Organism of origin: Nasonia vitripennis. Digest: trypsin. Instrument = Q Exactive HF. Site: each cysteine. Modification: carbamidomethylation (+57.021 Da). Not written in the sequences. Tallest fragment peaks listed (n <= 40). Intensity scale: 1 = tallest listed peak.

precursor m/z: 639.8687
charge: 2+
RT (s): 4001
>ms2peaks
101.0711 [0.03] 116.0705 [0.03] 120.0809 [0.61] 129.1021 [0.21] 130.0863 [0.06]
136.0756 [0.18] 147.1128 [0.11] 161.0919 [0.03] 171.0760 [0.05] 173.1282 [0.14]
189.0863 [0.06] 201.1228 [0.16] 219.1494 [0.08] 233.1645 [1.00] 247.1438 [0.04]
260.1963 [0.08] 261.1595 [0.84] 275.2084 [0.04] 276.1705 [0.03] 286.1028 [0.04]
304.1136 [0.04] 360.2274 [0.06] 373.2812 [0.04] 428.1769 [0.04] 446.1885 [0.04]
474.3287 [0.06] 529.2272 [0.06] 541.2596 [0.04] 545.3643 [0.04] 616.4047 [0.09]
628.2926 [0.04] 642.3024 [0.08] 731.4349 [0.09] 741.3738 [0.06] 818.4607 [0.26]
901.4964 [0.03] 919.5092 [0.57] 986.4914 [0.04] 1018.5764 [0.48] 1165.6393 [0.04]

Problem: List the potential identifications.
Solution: LFVTSDAATIIK
Estimated confidence: high

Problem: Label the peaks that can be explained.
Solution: 233.1645 a(2), 261.1595 b(2), 120.0809 imm. F, 919.5092 y(9), 1018.5764 y(10), 818.4607 y(8), 129.1021 y(1)-H2O, 201.1228 int VT, 173.1282 int VT-CO, 147.1128 y(1), 616.4047 y(6), 731.4349 y(7), 219.1494 int FV-CO, 260.1963 y(2), 189.0863 int TS, 360.2274 b(3), 474.3287 y(4), 130.0863 y(1)-NH3, 171.0760 int TS-H2O, 373.2812 y(3), 286.1028 int TSD-H2O, 545.3643 y(5), 304.1136 int TSD, 1165.6393 y(11), 247.1438 int FV, 901.4964 y(9)-H2O, 161.0919 int TS-CO

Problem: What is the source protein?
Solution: T-complex protein 1 subunit theta (100116313, A0A7M7J578), residues 63 to 74.